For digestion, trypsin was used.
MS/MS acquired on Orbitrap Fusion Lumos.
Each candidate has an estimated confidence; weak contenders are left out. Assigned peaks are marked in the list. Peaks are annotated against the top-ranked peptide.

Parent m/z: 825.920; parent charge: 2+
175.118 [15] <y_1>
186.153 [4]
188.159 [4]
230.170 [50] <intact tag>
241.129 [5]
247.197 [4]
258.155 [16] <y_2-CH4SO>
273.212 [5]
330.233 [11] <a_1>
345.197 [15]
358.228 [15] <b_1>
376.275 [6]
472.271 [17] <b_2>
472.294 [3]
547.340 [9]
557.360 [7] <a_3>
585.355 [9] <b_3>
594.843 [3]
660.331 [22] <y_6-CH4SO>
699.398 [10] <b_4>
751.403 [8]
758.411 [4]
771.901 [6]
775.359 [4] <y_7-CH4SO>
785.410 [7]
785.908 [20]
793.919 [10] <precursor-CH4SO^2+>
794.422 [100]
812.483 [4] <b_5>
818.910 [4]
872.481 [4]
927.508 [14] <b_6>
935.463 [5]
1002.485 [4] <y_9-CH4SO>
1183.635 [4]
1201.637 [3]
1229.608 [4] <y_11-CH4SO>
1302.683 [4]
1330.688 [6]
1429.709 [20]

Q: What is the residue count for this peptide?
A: The peptide has 12 residues.

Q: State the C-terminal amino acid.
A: That is arginine (R).

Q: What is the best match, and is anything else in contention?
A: (+229.16)-QNLNIDSVSEM(+15.99)R
Reliability: near certain

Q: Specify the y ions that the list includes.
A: y1.

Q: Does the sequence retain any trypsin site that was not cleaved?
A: Missed cleavages: none.

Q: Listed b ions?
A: b1, b2, b3, b4, b5 and b6.